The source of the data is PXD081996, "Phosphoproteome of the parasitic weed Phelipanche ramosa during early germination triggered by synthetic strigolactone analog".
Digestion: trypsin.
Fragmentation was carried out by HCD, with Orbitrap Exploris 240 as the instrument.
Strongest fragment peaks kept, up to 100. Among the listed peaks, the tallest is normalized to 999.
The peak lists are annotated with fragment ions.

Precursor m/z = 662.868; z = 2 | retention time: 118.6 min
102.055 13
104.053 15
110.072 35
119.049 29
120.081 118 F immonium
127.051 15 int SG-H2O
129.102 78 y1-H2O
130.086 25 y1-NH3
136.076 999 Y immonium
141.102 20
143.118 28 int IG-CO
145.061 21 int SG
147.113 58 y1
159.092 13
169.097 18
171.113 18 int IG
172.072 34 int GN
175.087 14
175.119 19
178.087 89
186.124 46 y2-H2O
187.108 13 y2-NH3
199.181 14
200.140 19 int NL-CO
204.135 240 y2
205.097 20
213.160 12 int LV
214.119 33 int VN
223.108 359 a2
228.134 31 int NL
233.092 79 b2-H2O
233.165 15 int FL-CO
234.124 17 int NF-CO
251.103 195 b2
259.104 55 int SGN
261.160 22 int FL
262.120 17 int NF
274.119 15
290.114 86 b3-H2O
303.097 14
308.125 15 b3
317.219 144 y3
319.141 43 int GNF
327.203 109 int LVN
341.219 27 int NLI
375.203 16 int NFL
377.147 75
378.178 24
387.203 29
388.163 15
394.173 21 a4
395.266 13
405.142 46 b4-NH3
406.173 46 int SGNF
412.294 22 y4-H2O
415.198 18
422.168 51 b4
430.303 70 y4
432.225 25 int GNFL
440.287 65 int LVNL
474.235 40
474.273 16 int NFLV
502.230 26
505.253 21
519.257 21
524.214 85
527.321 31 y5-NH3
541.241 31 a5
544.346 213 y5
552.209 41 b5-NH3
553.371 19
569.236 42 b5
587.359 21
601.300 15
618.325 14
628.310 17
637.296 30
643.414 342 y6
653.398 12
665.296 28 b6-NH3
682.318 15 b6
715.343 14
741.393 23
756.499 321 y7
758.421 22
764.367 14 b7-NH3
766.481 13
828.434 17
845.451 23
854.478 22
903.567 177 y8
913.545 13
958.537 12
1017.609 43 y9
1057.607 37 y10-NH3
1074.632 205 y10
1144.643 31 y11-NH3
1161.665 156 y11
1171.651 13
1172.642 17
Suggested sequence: YSGNFLVNLIGK
Confidence: 50%
Alternative assignments: YSGNFLVNLLGK, 50%